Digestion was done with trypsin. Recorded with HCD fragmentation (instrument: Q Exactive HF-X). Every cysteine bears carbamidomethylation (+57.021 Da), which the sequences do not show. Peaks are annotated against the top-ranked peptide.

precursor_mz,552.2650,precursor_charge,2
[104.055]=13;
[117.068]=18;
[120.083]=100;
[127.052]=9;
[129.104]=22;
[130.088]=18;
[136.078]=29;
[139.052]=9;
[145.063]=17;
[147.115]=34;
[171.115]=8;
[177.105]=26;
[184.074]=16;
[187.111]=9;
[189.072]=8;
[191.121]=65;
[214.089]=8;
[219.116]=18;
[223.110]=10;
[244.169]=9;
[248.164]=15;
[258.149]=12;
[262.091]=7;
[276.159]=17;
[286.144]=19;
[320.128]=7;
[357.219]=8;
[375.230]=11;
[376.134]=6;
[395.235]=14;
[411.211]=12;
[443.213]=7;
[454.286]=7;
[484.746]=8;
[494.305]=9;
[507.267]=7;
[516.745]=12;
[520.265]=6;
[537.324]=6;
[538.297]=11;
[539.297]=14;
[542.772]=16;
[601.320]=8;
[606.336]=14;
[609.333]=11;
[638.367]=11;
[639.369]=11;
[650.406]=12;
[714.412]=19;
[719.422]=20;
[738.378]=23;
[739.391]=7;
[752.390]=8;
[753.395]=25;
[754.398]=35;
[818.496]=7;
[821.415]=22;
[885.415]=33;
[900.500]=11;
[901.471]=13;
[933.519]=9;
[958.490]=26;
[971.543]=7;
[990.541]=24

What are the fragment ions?
  147.115 y1 +K
  248.164 y2 +T
  395.235 y3 +F
  494.305 y4 +V
  609.333 y5 +D
  738.378 y6 +E
  885.415 y7 +M[Oxidation]
  443.213 y7^2+
  516.745 y8^2+ +F
  219.116 b2 +AF
  129.104 y1-18
  130.088 y1-17
  821.415 y7-64
  411.211 y7-64^2+
  484.746 y8-64^2+
  191.121 a2
  520.265 parent-64^2+
  104.055 immonium M
  120.083 immonium F

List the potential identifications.
AFM[Oxidation]EDVFTK
Conf.: secure, 99%
Likely co-fragmented peptide: M[Oxidation]NNMSYSVLM[Oxidation]HGLK, charge 3, m/z 552.93; its peaks: b2 262.091, b3 376.134, y4 454.286, y5 601.320, y6 714.412